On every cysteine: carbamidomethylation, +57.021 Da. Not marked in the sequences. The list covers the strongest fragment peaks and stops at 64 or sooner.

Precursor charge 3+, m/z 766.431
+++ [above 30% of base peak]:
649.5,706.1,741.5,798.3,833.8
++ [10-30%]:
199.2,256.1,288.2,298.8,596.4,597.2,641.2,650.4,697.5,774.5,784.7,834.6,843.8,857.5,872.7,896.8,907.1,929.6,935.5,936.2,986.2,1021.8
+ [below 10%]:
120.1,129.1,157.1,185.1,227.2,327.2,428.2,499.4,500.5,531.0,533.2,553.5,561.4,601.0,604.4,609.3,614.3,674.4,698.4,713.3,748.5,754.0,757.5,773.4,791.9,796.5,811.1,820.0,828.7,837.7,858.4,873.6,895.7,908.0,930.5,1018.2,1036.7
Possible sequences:
* AAIATGFAIAIPPGYEVQVRPR, 99%
Molecular formula: C106H169N29O28; Bonds covered: 9 of 21; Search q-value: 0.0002; Protein: Deoxyuridine 5'-triphosphate nucleotidohydrolase (dut, A0ABU5LPA6); Position in protein: 48-69
Marked peaks: 120.1 (Imm-F) | 157.1 (y1-H2O) | 256.1 (b3) | 327.2 (b4) | 601.0 (y10^2) | 604.4 (a7) | 614.3 (b7-H2O) | 649.5 (y11^2) | 706.1 (y12^2) | 741.5 (y13^2) | 798.3 (y14^2) | 833.8 (y15^2) | 907.1 (y16^2) | 935.5 (y17^2 or b19^2) | 986.2 (y18^2) | 1021.8 (y19^2)

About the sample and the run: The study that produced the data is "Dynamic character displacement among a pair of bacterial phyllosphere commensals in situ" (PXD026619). The study's record names Rhizobium sp. Leaf68 and Sphingomonas sp. Leaf257. The proteins had been digested by trypsin. Instrument used: Orbitrap Fusion. Fragmentation used: HCD. Fragment m/z values are accurate only to about 0.5.